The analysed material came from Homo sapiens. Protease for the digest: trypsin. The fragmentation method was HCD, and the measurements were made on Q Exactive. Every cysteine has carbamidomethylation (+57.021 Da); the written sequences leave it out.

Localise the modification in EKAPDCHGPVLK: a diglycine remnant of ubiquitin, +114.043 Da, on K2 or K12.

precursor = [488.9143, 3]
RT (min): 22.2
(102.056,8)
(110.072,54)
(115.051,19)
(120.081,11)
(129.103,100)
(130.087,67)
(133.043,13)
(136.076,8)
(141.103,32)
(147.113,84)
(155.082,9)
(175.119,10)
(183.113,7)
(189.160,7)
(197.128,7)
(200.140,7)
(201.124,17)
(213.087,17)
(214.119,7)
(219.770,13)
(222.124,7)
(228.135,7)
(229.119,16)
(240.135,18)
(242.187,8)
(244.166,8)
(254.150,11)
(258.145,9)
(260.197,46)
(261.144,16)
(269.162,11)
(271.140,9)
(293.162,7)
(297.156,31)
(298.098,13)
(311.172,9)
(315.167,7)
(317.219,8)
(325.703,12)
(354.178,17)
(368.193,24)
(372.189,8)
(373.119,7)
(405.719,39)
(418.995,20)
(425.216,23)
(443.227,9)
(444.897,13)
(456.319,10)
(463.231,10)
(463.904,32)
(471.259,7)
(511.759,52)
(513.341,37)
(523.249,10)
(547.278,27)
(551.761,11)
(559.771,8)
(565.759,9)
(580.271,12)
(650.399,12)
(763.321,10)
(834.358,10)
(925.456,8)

The site is K2, and the peptide is written EK(+114.04)APDCHGPVLK. On the basis of y1 at 147.113, y2 at 260.197 and y9^2+ at 511.759, the site that fits is K2, not K12.

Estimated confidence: 0.99
Ion assignments: 102.056 is a1, 110.072 is imm. H, 129.103 is y1-H2O, 130.087 is y1-NH3, 133.043 is imm. C(cam), 147.113 is y1, 155.082 is int. GP, 197.128 is int. PV, 213.087 is int. PD, 242.187 is y2-H2O, 254.150 is int. GPV, 260.197 is y2, 298.098 is int. CH, 325.703 is y6^2+, 354.178 is b2-H2O, 372.189 is b2, 373.119 is int. PDC, 405.719 is y7^2+, 425.216 is b3-H2O, 443.227 is b3, 456.319 is y4, 463.231 is y8^2+, 511.759 is y9^2+, 513.341 is y5, 523.249 is b4-NH3, 547.278 is y10^2+, 650.399 is y6, 925.456 is y8